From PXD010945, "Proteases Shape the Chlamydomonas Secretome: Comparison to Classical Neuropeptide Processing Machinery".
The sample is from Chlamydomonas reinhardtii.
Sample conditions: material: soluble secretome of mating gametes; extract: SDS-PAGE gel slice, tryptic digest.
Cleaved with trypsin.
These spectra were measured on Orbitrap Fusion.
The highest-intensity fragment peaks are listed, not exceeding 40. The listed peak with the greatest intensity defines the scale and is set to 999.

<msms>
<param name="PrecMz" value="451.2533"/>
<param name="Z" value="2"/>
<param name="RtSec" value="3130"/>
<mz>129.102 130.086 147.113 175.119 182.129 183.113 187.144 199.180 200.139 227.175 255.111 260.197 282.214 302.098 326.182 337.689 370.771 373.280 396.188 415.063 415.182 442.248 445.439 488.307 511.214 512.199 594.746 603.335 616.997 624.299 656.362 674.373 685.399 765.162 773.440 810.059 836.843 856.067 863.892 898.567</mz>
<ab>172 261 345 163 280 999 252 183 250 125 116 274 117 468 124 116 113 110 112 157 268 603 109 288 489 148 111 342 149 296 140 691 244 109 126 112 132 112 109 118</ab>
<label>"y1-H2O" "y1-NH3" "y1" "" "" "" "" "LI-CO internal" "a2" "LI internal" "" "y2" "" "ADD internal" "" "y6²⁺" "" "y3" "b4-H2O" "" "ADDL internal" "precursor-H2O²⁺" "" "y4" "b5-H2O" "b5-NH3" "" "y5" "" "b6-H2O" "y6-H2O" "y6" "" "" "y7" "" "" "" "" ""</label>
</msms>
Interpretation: QVADDLIK
Match probability: 0.99
Error: +0.4 ppm
Intensity explained: 62%
Bond coverage: 7 of 7
Source protein: Uncharacterized protein (CHLRE_12g484200v5, A8JHU6)
Position in protein: 309-316
Precursor neutral mass: 900.492 Da
Order taken from the database: none